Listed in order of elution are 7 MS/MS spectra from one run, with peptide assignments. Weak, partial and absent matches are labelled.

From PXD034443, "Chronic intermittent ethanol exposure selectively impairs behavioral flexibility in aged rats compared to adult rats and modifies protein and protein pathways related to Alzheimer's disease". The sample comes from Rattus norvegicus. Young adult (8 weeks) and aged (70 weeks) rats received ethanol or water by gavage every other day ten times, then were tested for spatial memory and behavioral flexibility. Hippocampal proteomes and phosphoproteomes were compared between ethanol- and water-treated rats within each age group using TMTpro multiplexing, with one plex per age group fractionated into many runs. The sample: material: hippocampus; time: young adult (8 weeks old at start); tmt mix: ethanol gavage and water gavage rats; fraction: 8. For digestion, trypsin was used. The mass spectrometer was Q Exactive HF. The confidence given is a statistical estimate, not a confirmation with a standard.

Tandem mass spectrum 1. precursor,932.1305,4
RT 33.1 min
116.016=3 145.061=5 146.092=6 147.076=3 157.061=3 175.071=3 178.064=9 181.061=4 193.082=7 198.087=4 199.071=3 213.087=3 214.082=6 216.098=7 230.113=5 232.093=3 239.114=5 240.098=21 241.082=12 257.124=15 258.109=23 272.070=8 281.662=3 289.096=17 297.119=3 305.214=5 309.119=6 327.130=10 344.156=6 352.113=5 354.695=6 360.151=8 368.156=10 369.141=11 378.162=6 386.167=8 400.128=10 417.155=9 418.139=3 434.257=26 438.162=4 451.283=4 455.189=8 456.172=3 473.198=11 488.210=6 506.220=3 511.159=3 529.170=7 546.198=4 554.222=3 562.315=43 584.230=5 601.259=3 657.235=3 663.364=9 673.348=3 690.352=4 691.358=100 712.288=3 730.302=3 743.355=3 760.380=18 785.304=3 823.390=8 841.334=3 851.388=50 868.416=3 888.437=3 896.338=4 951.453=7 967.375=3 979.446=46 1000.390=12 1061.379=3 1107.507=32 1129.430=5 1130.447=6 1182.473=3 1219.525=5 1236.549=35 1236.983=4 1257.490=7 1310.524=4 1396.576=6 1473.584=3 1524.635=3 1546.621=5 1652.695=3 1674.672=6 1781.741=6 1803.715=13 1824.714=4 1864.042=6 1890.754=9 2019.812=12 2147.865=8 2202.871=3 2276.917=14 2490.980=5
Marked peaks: 193.082 = y2+ | 378.162 = y4+ | 506.220 = y5+ | 785.304 = y7+ | 1000.390 = y9+ | 1129.430 = y10+ | 1257.490 = y11+ | 434.257 = b1+ | 562.315 = b2+ | 691.358 = b3+ | 851.388 = b4+ | 979.446 = b5+ | 1107.507 = b6+ | 1236.549 = b7+ | 1396.576 = b8+ | 1524.635 = b9+ | 1652.695 = b10+ | 1781.741 = b11+ | 175.071 = y2-H2O+ | 232.093 = y3-H2O+ | 360.151 = y4-H2O+ | 488.210 = y5-H2O+ | 896.338 = y8-NH3+ | 673.348 = b3-H2O+ | 1219.525 = b7-NH3+ | 663.364 = a3+ | 823.390 = a4+ | 951.453 = a5+ | 145.061 = int(GS) | 198.087 = int(SQ-H2O) | 216.098 = int(SQ) | 230.113 = int(QE-CO) | 240.098 = int(QE-H2O) | 257.124 = int(QQ) | 258.109 = int(QE) | 289.096 = int(C[Carbamidomethyl]Q) | 344.156 = int(SQQ) | 368.156 = int(QQE-H2O) | 386.167 = int(QQE) | 400.128 = int(QEC[Carbamidomethyl]-H2O) | 417.155 = int(C[Carbamidomethyl]QQ) | 418.139 = int(QEC[Carbamidomethyl]) | 473.198 = int(QQES) | 546.198 = int(QEC[Carbamidomethyl]Q) | 305.214 = intact tag
Possible sequences:
  [TMTpro]-EQEC[Carbamidomethyl]QQEC[Carbamidomethyl]QQESQQESQQESQQEQQGSS with a sodium ion in place of a proton (+21.982 Da); the site is not settled: probable, 90%
Neutral mass: 3724.493 Da

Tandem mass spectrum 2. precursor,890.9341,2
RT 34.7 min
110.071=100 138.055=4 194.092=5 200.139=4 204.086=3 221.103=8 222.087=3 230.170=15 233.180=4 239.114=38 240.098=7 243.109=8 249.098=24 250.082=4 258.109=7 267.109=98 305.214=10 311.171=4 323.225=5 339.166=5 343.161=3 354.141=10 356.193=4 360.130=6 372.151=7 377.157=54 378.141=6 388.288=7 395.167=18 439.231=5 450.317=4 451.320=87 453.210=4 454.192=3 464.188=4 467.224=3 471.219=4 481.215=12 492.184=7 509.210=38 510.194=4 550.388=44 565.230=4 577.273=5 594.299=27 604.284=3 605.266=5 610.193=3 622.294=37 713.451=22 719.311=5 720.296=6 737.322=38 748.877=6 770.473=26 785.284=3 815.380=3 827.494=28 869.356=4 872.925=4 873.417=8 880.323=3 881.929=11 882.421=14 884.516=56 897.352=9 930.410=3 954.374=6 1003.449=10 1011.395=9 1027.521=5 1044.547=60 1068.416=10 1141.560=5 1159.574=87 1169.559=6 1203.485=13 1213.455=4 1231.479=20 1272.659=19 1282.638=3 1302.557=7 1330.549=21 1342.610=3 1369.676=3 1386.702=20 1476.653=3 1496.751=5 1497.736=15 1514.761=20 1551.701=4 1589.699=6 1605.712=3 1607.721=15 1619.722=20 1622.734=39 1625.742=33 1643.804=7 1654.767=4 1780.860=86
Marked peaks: 451.320 = y1+ | 550.388 = y2+ | 713.451 = y3+ | 770.473 = y4+ | 827.494 = y5+ | 884.516 = y6+ | 1044.547 = y7+ | 1159.574 = y8+ | 1272.659 = y9+ | 1386.702 = y10+ | 1514.761 = y11+ | 1643.804 = y12+ | 267.109 = b2+ | 395.167 = b3+ | 509.210 = b4+ | 622.294 = b5+ | 737.322 = b6+ | 897.352 = b7+ | 954.374 = b8+ | 1011.395 = b9+ | 1068.416 = b10+ | 1231.479 = b11+ | 1330.549 = b12+ | 1027.521 = y7-NH3+ | 1141.560 = y8-H2O+ | 1369.676 = y10-NH3+ | 1496.751 = y11-H2O+ | 1497.736 = y11-NH3+ | 748.877 = y11-H2O++ | 249.098 = b2-H2O+ | 377.157 = b3-H2O+ | 378.141 = b3-NH3+ | 492.184 = b4-NH3+ | 604.284 = b5-H2O+ | 605.266 = b5-NH3+ | 719.311 = b6-H2O+ | 720.296 = b6-NH3+ | 880.323 = b7-NH3+ | 239.114 = a2+ | 481.215 = a4+ | 594.299 = a5+ | 869.356 = a7+ | 1203.485 = a11+ | 1302.557 = a12+ | 881.929 = precursor-H2O++ | 882.421 = precursor-NH3++ | 1780.860 = precursor+ | 240.098 = int(EQ-H2O) | 243.109 = int(QN) | 258.109 = int(EQ) | 343.161 = int(NID) | 354.141 = int(EQN-H2O) | 356.193 = int(QNI) | 372.151 = int(EQN) | 471.219 = int(QNID) | 110.071 = imm. H | 305.214 = intact tag
Possible sequences:
  HEQNIDC[Carbamidomethyl]GGGYVK[TMTpro]: secure, 99%
Share of listed intensity explained: 82% | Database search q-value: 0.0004 | Neutral mass: 1779.854 Da

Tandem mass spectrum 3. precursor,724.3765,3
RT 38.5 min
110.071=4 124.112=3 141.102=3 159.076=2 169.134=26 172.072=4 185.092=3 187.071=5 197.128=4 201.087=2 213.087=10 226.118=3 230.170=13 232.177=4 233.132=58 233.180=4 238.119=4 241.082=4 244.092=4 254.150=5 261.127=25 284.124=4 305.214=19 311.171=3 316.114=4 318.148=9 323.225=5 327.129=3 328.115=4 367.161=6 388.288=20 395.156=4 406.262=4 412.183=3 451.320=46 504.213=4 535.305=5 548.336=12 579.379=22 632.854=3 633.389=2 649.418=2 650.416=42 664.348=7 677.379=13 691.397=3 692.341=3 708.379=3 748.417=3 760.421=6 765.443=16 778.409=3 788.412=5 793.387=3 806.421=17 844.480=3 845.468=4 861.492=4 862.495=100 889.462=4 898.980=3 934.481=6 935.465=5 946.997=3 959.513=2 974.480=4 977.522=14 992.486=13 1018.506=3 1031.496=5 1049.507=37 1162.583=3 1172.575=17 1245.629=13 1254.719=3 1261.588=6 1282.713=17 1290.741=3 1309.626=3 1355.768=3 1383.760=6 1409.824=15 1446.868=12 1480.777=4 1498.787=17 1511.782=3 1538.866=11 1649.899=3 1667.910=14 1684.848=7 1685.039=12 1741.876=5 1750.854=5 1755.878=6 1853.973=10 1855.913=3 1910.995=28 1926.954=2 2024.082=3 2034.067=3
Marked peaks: 451.320 = y1+ | 579.379 = y2+ | 650.416 = y3+ | 765.443 = y4+ | 862.495 = y5+ | 977.522 = y6+ | 1409.824 = y7+ | 1538.866 = y8+ | 1667.910 = y9+ | 898.980 = y10++ | 1853.973 = y11+ | 1910.995 = y12+ | 2024.082 = y13+ | 261.127 = b2+ | 318.148 = b3+ | 504.213 = b5+ | 1309.626 = b9+ | 633.389 = y3-NH3+ | 748.417 = y4-NH3+ | 844.480 = y5-H2O+ | 845.468 = y5-NH3+ | 959.513 = y6-H2O+ | 1649.899 = y9-H2O+ | 946.997 = y12-H2O++ | 197.128 = b2-CH4SO+ | 254.150 = b3-CH4SO+ | 311.171 = b4-CH4SO+ | 1245.629 = b9-CH4SO+ | 233.132 = a2+ | 159.076 = int(GE-CO) | 185.092 = int(DP-CO) | 187.071 = int(GE) | 213.087 = int(DP) | 244.092 = int(GGE) | 284.124 = int(PDA) | 316.114 = int(GEE) | 328.115 = int(DPD) | 412.183 = int(PDAQ) | 548.336 = int(K[TMTpro]D) | 677.379 = int(EK[TMTpro]D) | 691.397 = int(EEK[TMTpro]) | 760.421 = int(K[TMTpro]DPD) | 806.421 = int(EEK[TMTpro]D) | 305.214 = intact tag
Possible sequences:
  M[Oxidation]LGGEEEK[TMTpro]DPDAQK[TMTpro]: secure, 99%
Share of listed intensity explained: 61% | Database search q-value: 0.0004 | Neutral mass: 2170.108 Da

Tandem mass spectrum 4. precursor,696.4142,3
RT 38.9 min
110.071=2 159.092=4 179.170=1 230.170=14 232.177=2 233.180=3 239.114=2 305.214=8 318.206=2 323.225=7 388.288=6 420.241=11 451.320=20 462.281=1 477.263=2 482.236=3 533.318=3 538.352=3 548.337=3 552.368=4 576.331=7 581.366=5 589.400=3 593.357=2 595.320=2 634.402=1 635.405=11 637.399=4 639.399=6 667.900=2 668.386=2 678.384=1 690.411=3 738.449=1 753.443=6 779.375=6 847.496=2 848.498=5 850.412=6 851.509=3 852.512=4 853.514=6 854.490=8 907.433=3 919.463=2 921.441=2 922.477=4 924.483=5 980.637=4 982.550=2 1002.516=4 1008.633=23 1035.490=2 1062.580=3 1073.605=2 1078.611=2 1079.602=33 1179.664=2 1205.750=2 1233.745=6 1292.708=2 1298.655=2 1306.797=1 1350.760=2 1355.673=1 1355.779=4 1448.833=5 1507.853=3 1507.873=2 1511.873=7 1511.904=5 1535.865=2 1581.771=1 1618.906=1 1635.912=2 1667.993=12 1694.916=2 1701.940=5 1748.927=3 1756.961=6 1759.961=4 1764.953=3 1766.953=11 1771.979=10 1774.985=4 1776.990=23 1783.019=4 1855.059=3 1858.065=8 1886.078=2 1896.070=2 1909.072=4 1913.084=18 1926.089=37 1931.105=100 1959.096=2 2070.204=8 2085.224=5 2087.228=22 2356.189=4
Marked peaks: 451.320 = y1+ | 552.368 = y2+ | 639.399 = y3+ | 753.443 = y4+ | 854.490 = y5+ | 982.550 = y6+ | 1079.602 = y7+ | 1511.904 = y8+ | 1667.993 = y10+ | 420.241 = b1+ | 477.263 = b2+ | 576.331 = b3+ | 1008.633 = b4+ | 1233.745 = b6+ | 667.900 = b7++ | 1448.833 = b8+ | 1535.865 = b9+ | 1062.580 = y7-NH3+ | 1618.906 = b10-H2O+ | 548.337 = a3+ | 980.637 = a4+ | 1205.750 = a6+ | 1507.873 = a9+ | 690.411 = precursor-H2O+++ | 2087.228 = precursor+ | 589.400 = int(GVK[TMTpro]) | 305.214 = intact tag
Possible sequences:
  [TMTpro]-DGVK[TMTpro]PQTNSTK[TMTpro]: secure, 99%
Share of listed intensity explained: 32% | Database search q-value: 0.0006 | Neutral mass: 2086.221 Da

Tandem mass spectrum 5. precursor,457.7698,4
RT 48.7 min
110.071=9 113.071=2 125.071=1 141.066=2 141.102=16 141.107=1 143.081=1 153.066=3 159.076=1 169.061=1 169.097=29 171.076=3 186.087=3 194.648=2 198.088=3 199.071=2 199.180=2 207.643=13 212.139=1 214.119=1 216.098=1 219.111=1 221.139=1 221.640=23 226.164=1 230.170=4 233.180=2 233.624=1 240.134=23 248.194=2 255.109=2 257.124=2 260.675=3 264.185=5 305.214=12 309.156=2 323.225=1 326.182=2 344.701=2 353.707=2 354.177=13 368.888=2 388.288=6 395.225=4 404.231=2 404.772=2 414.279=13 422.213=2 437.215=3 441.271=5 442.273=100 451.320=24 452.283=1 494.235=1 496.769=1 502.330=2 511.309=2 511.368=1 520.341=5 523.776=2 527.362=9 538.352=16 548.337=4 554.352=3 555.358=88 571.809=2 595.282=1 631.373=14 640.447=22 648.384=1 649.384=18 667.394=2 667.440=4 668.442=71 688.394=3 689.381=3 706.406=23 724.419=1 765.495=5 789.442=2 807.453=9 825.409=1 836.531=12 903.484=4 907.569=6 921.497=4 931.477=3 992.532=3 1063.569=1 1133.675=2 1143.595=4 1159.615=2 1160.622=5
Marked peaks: -
Possible sequences: unidentified
Neutral mass: 1827.050 Da

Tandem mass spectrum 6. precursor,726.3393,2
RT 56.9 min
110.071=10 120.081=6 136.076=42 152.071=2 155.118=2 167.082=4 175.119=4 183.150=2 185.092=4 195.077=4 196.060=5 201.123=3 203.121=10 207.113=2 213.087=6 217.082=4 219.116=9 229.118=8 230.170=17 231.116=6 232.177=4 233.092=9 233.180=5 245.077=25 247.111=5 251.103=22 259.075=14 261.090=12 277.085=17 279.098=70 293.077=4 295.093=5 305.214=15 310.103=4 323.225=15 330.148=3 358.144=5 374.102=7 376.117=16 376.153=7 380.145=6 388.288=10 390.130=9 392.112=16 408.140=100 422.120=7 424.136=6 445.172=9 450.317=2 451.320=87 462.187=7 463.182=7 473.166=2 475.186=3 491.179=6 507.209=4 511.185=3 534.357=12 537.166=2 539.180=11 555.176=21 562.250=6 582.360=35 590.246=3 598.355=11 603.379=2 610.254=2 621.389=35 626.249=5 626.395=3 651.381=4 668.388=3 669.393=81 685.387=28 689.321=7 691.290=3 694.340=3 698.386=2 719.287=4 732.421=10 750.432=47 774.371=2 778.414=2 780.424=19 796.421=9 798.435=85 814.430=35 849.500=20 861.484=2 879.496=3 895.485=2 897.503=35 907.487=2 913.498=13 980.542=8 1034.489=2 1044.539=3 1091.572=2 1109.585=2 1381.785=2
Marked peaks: 451.320 = y1+ | 582.360 = y2+ | 669.393 = y3+ | 798.435 = y4+ | 897.503 = y5+ | 1044.539 = y6+ | 279.098 = b2+ | 408.140 = b3+ | 555.176 = b4+ | 651.381 = y3-H2O+ | 780.424 = y4-H2O+ | 879.496 = y5-H2O+ | 980.542 = y6-CH4SO+ | 1109.585 = y7-CH4SO+ | 261.090 = b2-H2O+ | 390.130 = b3-H2O+ | 491.179 = b4-CH4SO+ | 537.166 = b4-H2O+ | 590.246 = b5-CH4SO+ | 719.287 = b6-CH4SO+ | 251.103 = a2+ | 380.145 = a3+ | 694.340 = precursor-CH4SO++ | 201.123 = int(VE-CO) | 217.082 = int(ES) | 219.116 = int(M[Oxidation]V-CO) | 229.118 = int(VE) | 245.077 = int(DE) | 247.111 = int(M[Oxidation]V) | 259.075 = int(EM[Oxidation]-H2O) | 277.085 = int(EM[Oxidation]) | 358.144 = int(EM[Oxidation]V-H2O) | 374.102 = int(DEM[Oxidation]-H2O) | 376.153 = int(EM[Oxidation]V) | 392.112 = int(DEM[Oxidation]) | 463.182 = int(M[Oxidation]VES) | 136.076 = imm. Y | 305.214 = intact tag
Possible sequences:
  YDEM[Oxidation]VESMK[TMTpro]: secure, 98%
Share of listed intensity explained: 63% | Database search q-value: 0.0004 | Neutral mass: 1450.664 Da

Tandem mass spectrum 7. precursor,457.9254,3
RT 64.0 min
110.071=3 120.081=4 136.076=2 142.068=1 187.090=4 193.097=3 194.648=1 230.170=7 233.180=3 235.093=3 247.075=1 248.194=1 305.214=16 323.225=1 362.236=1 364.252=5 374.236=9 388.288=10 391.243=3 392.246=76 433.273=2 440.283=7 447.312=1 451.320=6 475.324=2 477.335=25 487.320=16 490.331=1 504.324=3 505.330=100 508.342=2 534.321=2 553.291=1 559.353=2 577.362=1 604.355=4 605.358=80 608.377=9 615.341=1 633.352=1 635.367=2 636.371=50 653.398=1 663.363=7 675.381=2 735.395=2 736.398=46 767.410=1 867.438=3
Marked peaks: 451.320 = y1+ | 508.342 = y2+ | 605.358 = y3+ | 736.398 = y4+ | 867.438 = y5+ | 392.246 = b1+ | 505.330 = b2+ | 636.371 = b3+ | 767.410 = b4+ | 490.331 = y2-H2O+ | 487.320 = b2-H2O+ | 364.252 = a1+ | 477.335 = a2+ | 608.377 = a3+ | 305.214 = intact tag
Possible sequences:
  [TMTpro]-SIMMD[Dehydrated]GK[TMTpro]: probable, 90%
Share of listed intensity explained: 81% | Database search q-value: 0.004 | Neutral mass: 1370.754 Da